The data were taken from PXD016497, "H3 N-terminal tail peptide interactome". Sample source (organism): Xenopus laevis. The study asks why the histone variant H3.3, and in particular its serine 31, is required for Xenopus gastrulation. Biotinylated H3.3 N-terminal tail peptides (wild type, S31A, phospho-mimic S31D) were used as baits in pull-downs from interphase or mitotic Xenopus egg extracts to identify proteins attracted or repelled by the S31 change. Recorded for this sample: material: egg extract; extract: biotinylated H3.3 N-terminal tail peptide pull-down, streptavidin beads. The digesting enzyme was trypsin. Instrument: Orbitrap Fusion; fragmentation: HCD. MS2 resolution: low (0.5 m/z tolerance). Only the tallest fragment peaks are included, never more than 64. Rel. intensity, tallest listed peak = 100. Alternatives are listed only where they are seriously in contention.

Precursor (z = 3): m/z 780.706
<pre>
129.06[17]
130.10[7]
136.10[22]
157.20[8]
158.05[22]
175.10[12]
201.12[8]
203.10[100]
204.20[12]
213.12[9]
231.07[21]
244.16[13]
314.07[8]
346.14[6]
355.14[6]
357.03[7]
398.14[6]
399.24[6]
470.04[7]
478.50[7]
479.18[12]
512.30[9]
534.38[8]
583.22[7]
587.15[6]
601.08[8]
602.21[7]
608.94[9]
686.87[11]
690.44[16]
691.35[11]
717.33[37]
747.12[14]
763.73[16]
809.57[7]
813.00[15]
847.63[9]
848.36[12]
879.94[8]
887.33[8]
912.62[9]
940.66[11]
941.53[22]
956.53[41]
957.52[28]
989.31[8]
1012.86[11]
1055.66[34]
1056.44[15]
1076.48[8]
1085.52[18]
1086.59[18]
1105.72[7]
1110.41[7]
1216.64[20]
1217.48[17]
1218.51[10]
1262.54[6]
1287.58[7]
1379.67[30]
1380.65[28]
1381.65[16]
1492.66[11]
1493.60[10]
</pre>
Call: MVDNGEAMIYMEPEKQVISR, 99%
Modifications: none | Calculated mass: 2339.0960 Da | Cleavages seen: 10 of 19 | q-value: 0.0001 | Neutral mass: 2339.096 Da
Peaks accounted for:
Y immonium: 136.10
y1-H2O: 157.20
y1-NH3: 158.05
y1: 175.10
a2: 203.10
b2-H2O: 213.12
b2: 231.07
y2-H2O: 244.16
b3: 346.14
y10²⁺ or y15³⁺: 608.94
y11²⁺: 690.44
b7: 717.33
y12²⁺: 747.12
b8 or y14²⁺: 848.36
y15²⁺: 912.62
y8: 956.53
y8 isotope: 957.52
y18²⁺: 1055.66
y9: 1085.52
y10: 1216.64
y10 isotope: 1217.48
y11: 1379.67
y11 isotope: 1380.65
y12: 1492.66
y12 isotope: 1493.60